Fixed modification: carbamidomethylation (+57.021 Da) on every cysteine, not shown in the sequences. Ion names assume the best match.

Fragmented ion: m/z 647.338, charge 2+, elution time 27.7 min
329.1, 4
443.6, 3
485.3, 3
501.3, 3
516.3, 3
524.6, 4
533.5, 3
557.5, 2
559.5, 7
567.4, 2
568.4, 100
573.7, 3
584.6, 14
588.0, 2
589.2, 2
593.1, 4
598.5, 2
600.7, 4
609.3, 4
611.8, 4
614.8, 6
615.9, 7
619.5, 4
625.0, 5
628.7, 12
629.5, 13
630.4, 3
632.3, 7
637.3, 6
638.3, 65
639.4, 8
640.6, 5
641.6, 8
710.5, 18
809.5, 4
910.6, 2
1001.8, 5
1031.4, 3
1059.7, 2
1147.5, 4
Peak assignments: 524.6 -> y4, 710.5 -> y6, 809.5 -> y7, 910.6 -> y8, 568.4 -> y10^2, 485.3 -> b5, 584.6 -> b6, 1147.5 -> b11, 567.4 -> b6-NH3, 637.3 -> b7-H2O, 638.3 -> precursor-H2O^2
Putative peptide: ASPQTVADYTLK
Posterior probability: 0.99
Monoisotopic mass: 1292.6612 Da | Explained intensity: 62% | Bond coverage: 6 of 11 | Measured neutral mass: 1292.661 Da | Order not shown by the fragments: A1-S2, P3-Q4, A7-D8, Y9-L11

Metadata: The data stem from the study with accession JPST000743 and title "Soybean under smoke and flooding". Recorded for this sample: organism: Glycine max. The protease used was trypsin. Spectra from LTQ Orbitrap. Expect fragment mass errors of up to 0.5 m/z.